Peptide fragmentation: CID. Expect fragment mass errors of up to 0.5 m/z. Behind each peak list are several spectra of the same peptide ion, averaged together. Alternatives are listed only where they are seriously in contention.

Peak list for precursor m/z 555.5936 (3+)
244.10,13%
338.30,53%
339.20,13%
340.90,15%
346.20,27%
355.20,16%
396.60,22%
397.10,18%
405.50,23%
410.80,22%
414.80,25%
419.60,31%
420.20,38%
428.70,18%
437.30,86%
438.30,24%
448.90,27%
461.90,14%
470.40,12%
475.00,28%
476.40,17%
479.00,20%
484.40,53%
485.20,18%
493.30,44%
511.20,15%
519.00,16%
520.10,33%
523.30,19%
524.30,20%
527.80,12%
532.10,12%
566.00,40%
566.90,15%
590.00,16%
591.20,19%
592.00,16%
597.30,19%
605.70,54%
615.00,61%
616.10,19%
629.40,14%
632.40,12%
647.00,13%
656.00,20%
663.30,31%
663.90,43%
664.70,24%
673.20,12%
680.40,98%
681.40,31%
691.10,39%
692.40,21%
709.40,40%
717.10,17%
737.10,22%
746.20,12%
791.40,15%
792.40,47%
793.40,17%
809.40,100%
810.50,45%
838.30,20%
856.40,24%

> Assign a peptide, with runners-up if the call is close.
* ELHNNTFENEVYR | secure, 99%

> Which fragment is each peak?
y2 at 338.30; y3 at 437.30; y5 at 680.40; y5²⁺ at 340.90; y6 at 809.40; y6²⁺ at 405.50; y7²⁺ at 479.00; b6 at 709.40; b6²⁺ at 355.20; b7 at 856.40; b7²⁺ at 428.70; b8²⁺ at 493.30; b10²⁺ at 615.00; y3 M+1 at 438.30; y5 M+1 at 681.40; y6 M+1 at 810.50

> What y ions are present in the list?
y2, y3, y5, y6 and y7.

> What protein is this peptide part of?
Autoinducer-2 kinase (lsrK, P77432), residues 125 to 137.

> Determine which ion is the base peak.
The signal at m/z 809.40 is annotated y6: the last 6 residues (ENEVYR), charge 1+.